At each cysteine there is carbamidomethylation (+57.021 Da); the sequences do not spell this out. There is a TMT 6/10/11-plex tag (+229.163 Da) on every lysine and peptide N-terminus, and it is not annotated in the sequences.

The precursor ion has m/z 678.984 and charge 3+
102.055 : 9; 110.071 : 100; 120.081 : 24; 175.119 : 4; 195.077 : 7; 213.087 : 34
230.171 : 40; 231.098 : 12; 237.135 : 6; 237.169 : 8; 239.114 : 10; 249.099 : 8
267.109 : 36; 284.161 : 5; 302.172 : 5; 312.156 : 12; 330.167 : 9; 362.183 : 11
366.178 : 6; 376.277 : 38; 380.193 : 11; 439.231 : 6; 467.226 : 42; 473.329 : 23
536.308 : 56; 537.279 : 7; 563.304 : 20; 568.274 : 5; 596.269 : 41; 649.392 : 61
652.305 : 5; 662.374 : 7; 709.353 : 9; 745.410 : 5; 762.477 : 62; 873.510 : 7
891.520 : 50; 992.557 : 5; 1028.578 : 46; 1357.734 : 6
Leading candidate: FGEVTSASNCTDFQSR (90%)
PTMs: only the fixed ones
Elemental formula: C82[13C]4H132N23[15N]O31S
Monoisotopic mass: 2033.9316 Da
Share of listed intensity explained: 14%
Bond coverage: 5 of 15
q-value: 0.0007
From protein: Serine--tRNA ligase, mitochondrial (SARS2, Q9NP81)
Organism: Homo sapiens
Annotated peaks:
102.055 immonium E
120.081 immonium F
175.119 y1
230.171 intact tag
537.279 y4
563.304 b3
652.305 y5
662.374 b4
745.410 b5-H2O

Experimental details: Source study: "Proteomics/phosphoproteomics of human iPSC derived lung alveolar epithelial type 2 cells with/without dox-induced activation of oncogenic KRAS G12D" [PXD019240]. Sampled organism(s): Homo sapiens. Sample conditions: strain: iPSC line with NKX2-1 GFP and SFTPC tdTomato reporters; material: iPSC-derived alveolar epithelial type 2 cells; genotype: doxycycline-inducible KRAS G12D in AAVS1; extract: whole proteome; tmt mix: doxycycline vs vehicle. Peptides were generated by digestion with trypsin. The mass spectrometer used for acquisition was Q Exactive HF-X. Fragments with a clear isotope pattern were recalculated as singly charged ions.